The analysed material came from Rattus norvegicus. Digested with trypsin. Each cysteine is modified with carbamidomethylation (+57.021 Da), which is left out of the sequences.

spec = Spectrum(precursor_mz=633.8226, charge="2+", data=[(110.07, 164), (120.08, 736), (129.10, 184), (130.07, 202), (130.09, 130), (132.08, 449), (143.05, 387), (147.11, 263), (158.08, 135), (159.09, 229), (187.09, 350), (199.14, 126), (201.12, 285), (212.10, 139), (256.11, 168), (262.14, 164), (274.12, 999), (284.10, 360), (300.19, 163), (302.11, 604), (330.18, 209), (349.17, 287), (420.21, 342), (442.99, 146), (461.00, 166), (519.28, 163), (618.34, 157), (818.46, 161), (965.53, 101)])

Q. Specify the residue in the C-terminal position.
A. Lysine (K)

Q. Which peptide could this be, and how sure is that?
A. DWFSIVVASDK (prob. 99%)

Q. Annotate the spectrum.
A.
147.11,y1
262.14,y2
349.17,y3
420.21,y4
519.28,y5
618.34,y6
818.46,y8
965.53,y9
302.11,b2
129.10,y1-H2O
130.09,y1-NH3
284.10,b2-H2O
274.12,a2
199.14,internal-VV
201.12,internal-SI
300.19,internal-SIV
120.08,imm. F
159.09,imm. W